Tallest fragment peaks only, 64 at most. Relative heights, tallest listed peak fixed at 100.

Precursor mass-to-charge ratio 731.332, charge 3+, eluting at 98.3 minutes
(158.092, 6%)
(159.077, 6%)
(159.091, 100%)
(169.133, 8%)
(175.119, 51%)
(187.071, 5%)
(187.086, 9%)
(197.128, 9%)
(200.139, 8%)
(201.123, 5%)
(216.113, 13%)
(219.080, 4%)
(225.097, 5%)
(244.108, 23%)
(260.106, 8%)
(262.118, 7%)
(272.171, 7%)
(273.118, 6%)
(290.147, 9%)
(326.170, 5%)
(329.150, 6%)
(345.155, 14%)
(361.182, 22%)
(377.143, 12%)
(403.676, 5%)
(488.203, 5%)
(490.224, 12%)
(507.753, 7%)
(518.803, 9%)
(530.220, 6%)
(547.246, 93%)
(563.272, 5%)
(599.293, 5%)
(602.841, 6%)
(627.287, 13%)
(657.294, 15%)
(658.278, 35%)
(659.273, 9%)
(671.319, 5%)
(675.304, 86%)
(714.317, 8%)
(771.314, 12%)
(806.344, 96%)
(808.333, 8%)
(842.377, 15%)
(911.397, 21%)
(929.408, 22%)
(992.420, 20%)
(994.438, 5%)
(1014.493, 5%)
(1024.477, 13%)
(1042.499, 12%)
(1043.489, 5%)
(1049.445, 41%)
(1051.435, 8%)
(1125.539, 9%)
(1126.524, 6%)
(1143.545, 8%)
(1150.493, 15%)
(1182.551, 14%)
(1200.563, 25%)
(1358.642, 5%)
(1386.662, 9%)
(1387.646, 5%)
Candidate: FNDLHSGASLTGWMQGEADR (99%)
Calculated mass: 2190.9753 Da | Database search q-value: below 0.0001 | Taxon: Ruegeria pomeroyi | Precursor neutral mass: 2190.974 Da
Peak labels:
y1-NH3 158.092
AS internal 159.077
Imm-W 159.091
y1 175.119
GE internal 187.071
SL internal 201.123
HS internal 225.097
b2-H2O 244.108
MQ internal 260.106
b2 262.118
y2-NH3 273.118
y2 290.147
y6-H2O^2+ 329.150
TGW internal 345.155
y3 361.182
b3 377.143
y7^2+ 403.676
y8-NH3^2+ 488.203
b4 490.224
y5-NH3 530.220
y5 547.246
b11-H2O^2+ 563.272
a5 599.293
b5 627.287
y6-H2O 657.294
y6-NH3 658.278
y6 675.304
b6 714.317
y7 806.344
b8 842.377
b9-H2O 911.397
b9 929.408
y8 992.420
a10 1014.493
b10-H2O 1024.477
b10 1042.499
y9 1049.445
b11-H2O 1125.539
b11-NH3 1126.524
b11 1143.545
y10 1150.493
b12-H2O 1182.551
b12 1200.563

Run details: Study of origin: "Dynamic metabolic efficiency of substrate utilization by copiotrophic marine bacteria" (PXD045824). The study's record names Alteromonas macleodii and Ruegeria pomeroyi DSS-3. Experimental condition: strain: DSS-3; material: cells; medium: acetate. Proteins were digested with trypsin. The spectra were recorded on Orbitrap Fusion.